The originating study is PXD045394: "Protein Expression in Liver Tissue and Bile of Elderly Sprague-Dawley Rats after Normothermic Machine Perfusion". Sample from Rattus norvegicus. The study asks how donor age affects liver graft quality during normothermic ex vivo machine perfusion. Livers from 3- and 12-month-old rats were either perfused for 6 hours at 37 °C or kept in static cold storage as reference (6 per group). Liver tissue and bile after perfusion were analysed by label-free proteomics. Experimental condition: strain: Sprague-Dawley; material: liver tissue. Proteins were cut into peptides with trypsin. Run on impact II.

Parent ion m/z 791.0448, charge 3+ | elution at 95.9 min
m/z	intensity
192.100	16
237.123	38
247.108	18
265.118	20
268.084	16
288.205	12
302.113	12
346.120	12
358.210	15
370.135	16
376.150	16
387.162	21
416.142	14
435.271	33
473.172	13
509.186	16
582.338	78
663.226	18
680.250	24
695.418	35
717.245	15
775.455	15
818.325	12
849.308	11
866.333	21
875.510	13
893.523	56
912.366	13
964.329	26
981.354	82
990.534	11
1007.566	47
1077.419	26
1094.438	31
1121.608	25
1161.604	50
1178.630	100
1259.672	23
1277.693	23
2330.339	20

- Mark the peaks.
  288.205,y2 +IR
435.271,y3 +F
582.338,y4 +F
695.418,y5 +I
893.523,y7 +TP
1007.566,y8 +N
1121.608,y9 +N
1178.630,y10 +G
1277.693,y11 +V
265.118,b2 +YT
509.186,b4 +ED
680.250,b6 +GN
866.333,b7 +W
981.354,b8 +D
1094.438,b9 +L
775.455,y6-NH3
875.510,y7-H2O
990.534,y8-NH3
1161.604,y10-NH3
1259.672,y11-H2O
247.108,b2-H2O
376.150,b3-H2O
663.226,b6-NH3
849.308,b7-NH3
964.329,b8-NH3
1077.419,b9-NH3
237.123,a2
302.113,int. WD
358.210,int. PIF
387.162,int. GNNT
416.142,int. EDGN

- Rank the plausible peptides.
  YTEDGNWDLVGNNTPIFFIR
Estimated confidence: high
Alternative assignments: none in contention

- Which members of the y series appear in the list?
  y2, y3, y4, y5, y7, y8, y9, y10 and y11.

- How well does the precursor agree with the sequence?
  The theoretical m/z is 791.0500, which gives an error of -6.5 ppm.